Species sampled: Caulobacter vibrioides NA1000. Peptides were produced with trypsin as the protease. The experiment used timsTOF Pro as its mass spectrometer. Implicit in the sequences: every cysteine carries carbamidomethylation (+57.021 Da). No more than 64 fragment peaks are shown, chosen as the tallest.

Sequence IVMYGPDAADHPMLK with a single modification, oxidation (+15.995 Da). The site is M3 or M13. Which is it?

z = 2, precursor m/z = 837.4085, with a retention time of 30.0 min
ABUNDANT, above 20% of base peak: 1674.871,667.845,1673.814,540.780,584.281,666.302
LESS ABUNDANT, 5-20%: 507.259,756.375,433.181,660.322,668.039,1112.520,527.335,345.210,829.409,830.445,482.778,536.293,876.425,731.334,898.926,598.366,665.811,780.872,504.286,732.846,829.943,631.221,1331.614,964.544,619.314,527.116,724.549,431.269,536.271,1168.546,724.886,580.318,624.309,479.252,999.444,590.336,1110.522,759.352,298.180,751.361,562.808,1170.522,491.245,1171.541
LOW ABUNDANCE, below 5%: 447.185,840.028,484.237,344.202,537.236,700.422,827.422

The modification is located at M13, i.e. IVMYGPDAADHPM[+15.9949]LK. A fit to b4 at 507.259, y11++ at 584.281 and y6 at 756.375 is obtained with M13 and not with M3.

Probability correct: 0.99
Ions assigned: 1673.814 = precursor, 584.281 = y11++, 507.259 = b4, 756.375 = y6, 731.334 = y13++, 665.811 = y12++, 780.872 = y14++, 504.286 = y4, 624.309 = y5-NH3, 1110.522 = y10, 1170.522 = b11, 344.202 = b3, 827.422 = y7